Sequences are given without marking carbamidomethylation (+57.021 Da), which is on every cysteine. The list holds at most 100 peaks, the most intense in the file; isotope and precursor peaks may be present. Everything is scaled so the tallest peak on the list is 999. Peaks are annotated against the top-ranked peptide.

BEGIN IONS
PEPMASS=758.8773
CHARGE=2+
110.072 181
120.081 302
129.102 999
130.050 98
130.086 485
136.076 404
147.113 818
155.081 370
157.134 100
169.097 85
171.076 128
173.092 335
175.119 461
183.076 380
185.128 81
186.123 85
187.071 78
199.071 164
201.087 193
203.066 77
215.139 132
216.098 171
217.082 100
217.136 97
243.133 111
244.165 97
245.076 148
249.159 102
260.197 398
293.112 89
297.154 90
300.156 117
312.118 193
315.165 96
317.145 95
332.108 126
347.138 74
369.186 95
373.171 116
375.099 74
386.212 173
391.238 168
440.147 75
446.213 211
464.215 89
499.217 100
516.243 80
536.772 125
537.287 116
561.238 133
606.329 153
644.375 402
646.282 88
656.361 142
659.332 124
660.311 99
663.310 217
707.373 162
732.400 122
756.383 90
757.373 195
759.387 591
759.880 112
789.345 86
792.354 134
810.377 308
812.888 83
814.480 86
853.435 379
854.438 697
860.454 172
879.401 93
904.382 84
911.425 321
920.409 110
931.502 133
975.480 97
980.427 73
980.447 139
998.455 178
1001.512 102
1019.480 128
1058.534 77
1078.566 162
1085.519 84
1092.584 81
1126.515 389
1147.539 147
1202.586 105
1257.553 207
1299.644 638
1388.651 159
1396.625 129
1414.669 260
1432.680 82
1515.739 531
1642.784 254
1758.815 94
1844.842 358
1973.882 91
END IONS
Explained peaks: Imm-F = 120.081, y(1)-H2O = 129.102, y(1)-NH3 = 130.086, y(1) = 147.113, b(2)-NH3 = 169.097, b(2) = 186.123, y(2) = 260.197, b(3)-H2O = 297.154, b(3) = 315.165, int(TSQ) = 317.145, int(SQM) = 347.138, y(3) = 391.238, int(FTSQ) = 464.215, b(5)-NH3 = 499.217, b(5) = 516.243, y(5) = 606.329, b(6)-NH3 = 646.282, b(6) = 663.310, y(6) = 707.373, b(7) = 810.377, y(7) = 854.438, b(8) = 911.425, b(9)-H2O = 980.447, b(9) = 998.455, y(8) = 1001.512, b(10) = 1126.515, y(10) = 1202.586, b(11) = 1257.553, y(12) = 1388.651
Match: KGESNFFTSQMIK (0.99)
PTMs: none; Formula: C67H105N17O21S; Precursor mass error: +0.6 ppm; Explained intensity: 37%

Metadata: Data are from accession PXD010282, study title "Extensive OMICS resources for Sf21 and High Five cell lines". Species listed for the study: Spodoptera frugiperda and Trichoplusia ni. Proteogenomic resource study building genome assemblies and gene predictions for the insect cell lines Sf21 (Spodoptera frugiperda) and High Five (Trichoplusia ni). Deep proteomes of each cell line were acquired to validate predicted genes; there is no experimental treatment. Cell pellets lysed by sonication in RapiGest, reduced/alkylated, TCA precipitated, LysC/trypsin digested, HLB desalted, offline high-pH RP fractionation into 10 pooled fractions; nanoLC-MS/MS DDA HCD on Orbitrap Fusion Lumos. The sample was digested using trypsin. Fragments with a clear isotope pattern were recalculated as singly charged ions.